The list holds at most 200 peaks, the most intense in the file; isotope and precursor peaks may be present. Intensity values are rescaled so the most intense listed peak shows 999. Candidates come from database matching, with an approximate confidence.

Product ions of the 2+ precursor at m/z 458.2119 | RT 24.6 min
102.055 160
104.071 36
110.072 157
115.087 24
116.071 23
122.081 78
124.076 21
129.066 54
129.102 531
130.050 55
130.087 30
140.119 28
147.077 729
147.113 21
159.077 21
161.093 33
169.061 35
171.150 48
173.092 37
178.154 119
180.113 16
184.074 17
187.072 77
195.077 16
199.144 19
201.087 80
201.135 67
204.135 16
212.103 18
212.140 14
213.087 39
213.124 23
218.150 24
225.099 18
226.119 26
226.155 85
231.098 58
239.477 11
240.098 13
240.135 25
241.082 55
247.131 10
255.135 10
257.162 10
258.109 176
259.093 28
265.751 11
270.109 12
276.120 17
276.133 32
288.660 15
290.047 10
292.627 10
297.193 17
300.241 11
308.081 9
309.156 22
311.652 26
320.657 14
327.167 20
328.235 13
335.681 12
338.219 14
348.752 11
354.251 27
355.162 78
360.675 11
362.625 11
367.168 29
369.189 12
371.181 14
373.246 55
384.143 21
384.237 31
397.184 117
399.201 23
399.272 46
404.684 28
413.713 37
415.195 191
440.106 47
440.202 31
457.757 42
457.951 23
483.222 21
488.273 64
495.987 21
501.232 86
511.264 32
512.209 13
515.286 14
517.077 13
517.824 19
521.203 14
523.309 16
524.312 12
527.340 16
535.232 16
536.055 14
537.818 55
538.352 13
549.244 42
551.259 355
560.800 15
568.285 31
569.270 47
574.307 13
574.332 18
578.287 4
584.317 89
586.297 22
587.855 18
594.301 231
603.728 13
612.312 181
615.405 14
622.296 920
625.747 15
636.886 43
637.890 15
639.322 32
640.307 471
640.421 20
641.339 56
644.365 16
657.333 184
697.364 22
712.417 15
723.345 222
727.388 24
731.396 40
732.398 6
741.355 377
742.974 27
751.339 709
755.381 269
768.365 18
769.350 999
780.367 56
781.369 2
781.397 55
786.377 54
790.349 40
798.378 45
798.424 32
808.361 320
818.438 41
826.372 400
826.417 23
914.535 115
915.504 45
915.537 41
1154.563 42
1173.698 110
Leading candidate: EERPGAEGA
Posterior probability: 0.99
Formula: C36H58N12O16; Precursor mass error: -0.1 ppm; Bonds covered: 7 of 8; Organism: Homo sapiens
Interpreted peaks: a1 = 102.055, y2-H2O = 129.066, y2 = 147.077, int. EG-CO = 159.077, int. EG-H2O = 169.061, int. AE-CO = 173.092, int. EG = 187.072, int. AE = 201.087, int. PGA = 226.119, a2 = 231.098, b2-H2O = 241.082, y3-H2O = 258.109, b2 = 259.093, y3 = 276.120, b5-H2O²⁺ = 276.133, b6-H2O²⁺ = 311.652, b6²⁺ = 320.657, int. PGAE = 355.162, b3-H2O = 397.184, b8-H2O²⁺ = 404.684, b3 = 415.195, y6-H2O = 483.222, y6 = 501.232, b5-H2O = 551.259, b5 = 569.270, a6 = 612.312, b6-H2O = 622.296, y7-H2O = 639.322, b6 = 640.307, y7 = 657.333, a7 = 741.355, b7-H2O = 751.339, y8-H2O = 768.365, b7 = 769.350, y8 = 786.377, a8 = 798.378, b8-H2O = 808.361, b8 = 826.372

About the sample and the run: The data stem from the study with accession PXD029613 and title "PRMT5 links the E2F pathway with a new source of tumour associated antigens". Species: Homo sapiens. Conditions of this sample: strain: HCT116; material: colon cancer cells. Data were acquired on peptides that had not been treated with a protease. Data were collected on Orbitrap Fusion Lumos.